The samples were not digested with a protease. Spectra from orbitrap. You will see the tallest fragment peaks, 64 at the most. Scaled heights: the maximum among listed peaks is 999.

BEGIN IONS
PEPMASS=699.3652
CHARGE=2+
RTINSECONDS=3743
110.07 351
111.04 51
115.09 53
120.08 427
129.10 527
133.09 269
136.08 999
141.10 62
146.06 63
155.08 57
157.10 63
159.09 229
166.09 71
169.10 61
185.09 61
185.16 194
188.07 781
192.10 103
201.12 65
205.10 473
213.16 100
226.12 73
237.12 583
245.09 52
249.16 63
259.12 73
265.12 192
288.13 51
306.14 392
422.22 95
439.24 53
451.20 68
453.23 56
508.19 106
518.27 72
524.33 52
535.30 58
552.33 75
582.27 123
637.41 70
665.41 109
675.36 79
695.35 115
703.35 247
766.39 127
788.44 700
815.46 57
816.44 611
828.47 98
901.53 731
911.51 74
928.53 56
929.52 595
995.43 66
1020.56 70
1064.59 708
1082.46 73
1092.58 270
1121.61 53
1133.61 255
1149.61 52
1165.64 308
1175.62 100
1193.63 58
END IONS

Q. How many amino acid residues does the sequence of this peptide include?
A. 11 residues.

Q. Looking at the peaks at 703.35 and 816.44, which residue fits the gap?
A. Peak-to-peak difference 113.09; matches leucine or isoleucine (L/I), residue mass 113.08.

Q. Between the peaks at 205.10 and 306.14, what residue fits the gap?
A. The two peaks differ by 101.04; this matches threonine (T), residue mass 101.05.

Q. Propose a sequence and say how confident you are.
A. TYPRGQIIYTW
Posterior probability: 99%

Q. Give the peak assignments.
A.
Imm-Y: 136.08
a8: 901.53
a9: 1064.59
a7: 788.44
b7: 816.44
b8: 929.52
a2: 237.12
y1: 205.10
y2: 306.14
a10: 1165.64
b9: 1092.58
y9: 1133.61
b6: 703.35
Imm-W: 159.09
b2: 265.12
internal PRGQII: 665.41
b10-H2O: 1175.62
a6: 675.36
internal PRGQI: 552.33
b8-H2O: 911.51
b4: 518.27
y3-H2O: 451.20
b10: 1193.63
internal PRGQ: 439.24
y2-H2O: 288.13

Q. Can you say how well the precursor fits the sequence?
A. By calculation the m/z is 699.3642, which means an error of +1.4 ppm.

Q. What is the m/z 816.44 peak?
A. m/z 816.44 is due to b7, that is, the first 7 residues (TYPRGQI), charge 1+.

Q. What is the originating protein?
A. Scinderin (SCIN, Q9Y6U3), residues 430 to 440.

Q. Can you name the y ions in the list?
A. y1, y2 and y9.